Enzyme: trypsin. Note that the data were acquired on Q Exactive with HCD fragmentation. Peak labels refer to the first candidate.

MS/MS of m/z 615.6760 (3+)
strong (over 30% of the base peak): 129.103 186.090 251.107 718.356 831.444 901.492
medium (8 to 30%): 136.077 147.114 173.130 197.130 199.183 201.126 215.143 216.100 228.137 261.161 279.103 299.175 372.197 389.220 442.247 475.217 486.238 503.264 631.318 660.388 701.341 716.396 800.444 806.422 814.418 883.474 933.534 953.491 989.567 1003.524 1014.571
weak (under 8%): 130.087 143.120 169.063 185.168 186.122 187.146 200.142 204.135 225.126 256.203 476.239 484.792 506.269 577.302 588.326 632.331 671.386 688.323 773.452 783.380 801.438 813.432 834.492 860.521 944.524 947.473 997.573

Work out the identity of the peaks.
  147.114 y1 +K
  204.135 y2 +G
  261.161 y3 +G
  389.220 y4 +Q
  503.264 y5 +N
  631.318 y6 +Q
  718.356 y7 +S
  831.444 y8 +L
  944.524 y9 +L
  186.090 b2 +GQ
  299.175 b3 +L
  671.386 b6 +KPF
  800.444 b7 +E
  901.492 b8 +T
  1014.571 b9 +L
  129.103 y1-18
  130.087 y1-17
  372.197 y4-17
  486.238 y5-17
  701.341 y7-17
  813.432 y8-18
  814.418 y8-17
  169.063 b2-17
  883.474 b8-18
  442.247 b8-18(2+)
  173.130 internal LS-28
  187.146 internal TL-28
  197.130 internal TL-18
  201.126 internal LS
  215.143 internal TL
  216.100 internal SQ

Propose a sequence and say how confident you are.
1) GQLKPFETLLSQNQGGK, 99%